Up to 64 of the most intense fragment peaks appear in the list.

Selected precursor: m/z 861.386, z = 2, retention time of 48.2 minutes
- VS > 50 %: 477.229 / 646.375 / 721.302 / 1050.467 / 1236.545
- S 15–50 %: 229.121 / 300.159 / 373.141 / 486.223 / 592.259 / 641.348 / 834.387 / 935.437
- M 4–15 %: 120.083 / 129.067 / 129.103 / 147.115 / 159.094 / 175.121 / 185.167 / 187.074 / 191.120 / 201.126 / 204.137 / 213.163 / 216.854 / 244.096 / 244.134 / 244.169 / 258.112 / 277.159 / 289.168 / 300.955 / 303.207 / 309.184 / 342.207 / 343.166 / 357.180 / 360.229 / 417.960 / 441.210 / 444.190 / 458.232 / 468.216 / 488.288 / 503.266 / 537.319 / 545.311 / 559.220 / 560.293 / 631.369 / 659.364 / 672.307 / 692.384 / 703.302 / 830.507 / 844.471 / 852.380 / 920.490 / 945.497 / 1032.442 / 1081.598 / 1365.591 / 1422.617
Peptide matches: {"LDAGEWDTIEN[+0.9840]GMNR": "near certain"}
Molecular formula: C71H108N20O28S | Share of listed intensity explained: 58% | Cleavages seen: 12 of 14 | Precursor neutral mass: 1720.757 Da
Labelled peaks: y9 at 1050.47, y6 at 721.30, y4 at 477.23, y10 at 1236.55, y5 at 592.26, b2 at 229.12, y8 at 935.44, y7 at 834.39, int. DAGE at 373.14, b5 at 486.22, b3 at 300.16, a2 at 201.13, int. DA at 187.07, int. AGE at 258.11, immonium W at 159.09, y12 at 1422.62, b6 at 672.31, y1 at 175.12, int. DAG at 244.10, y11 at 1365.59, prec-18^2 at 852.38, b4 at 357.18, y12-17^2 at 703.30, int. AG at 129.07, a5 at 458.23, int. AGEW at 444.19, y2 at 289.17

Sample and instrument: Protease: trypsin. Instrument and fragmentation method: Q Exactive HF-X, HCD.